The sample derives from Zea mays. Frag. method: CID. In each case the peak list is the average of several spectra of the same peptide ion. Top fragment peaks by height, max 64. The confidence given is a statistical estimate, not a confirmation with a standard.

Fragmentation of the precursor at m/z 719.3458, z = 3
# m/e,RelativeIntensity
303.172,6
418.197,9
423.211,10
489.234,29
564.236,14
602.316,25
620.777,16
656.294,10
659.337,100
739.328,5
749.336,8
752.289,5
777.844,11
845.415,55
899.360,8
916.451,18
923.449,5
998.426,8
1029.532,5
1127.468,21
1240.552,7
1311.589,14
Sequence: AAMDPHEFVELAWGLADAGR
Reliability: very strong
Mods: none
Monoisotopic mass: 2155.0157 Da
Share of listed intensity explained: 99%
Bonds covered: 11 of 19
Order not shown by the fragments: A1-E7, A18-R20
Fragment matches: 303.172 = y3, 418.197 = y4, 423.211 = y8^2, 489.234 = y5, 564.236 = b10^2, 602.316 = y6, 620.777 = b11^2, 656.294 = b12^2, 659.337 = y7, 739.328 = int PHEFVE, 749.336 = b13^2, 752.289 = b7, 777.844 = b14^2, 845.415 = y8, 899.360 = b8, 916.451 = y9, 998.426 = b9, 1029.532 = y10, 1127.468 = b10, 1240.552 = b11, 1311.589 = b12